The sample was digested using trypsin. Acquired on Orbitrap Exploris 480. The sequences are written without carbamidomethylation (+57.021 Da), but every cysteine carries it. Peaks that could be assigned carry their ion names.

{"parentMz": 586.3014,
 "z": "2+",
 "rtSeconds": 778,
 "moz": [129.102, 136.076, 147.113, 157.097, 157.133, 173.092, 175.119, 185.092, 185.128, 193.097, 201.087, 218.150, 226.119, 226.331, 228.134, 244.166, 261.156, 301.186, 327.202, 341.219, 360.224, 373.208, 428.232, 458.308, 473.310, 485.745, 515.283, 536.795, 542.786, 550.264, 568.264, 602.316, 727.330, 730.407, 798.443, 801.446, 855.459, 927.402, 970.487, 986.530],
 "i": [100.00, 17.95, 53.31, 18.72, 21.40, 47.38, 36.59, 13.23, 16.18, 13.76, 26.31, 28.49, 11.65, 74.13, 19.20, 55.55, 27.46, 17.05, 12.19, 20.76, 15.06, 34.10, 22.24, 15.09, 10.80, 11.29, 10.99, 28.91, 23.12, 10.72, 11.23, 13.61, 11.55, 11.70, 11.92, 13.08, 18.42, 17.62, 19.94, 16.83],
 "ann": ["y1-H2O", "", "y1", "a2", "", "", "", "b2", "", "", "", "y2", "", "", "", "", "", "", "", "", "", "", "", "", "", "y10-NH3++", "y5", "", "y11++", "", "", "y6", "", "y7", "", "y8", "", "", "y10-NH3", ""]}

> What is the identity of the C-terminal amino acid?
K (lysine).

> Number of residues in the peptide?
12 amino acid residues.

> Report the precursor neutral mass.
The neutral mass is 1170.588 Da, from (m/z − 1.00728) × 2.

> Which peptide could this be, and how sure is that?
- SPGEAKSPAEAK - 0.99

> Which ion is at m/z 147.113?
m/z 147.113 is y1: the last residue (K), charge 1+.

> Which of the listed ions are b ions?
b2.

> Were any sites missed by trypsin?
Yes, 1: after K6.

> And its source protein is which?
Neurofilament heavy polypeptide (Nefh, P16884), residues 594 to 605.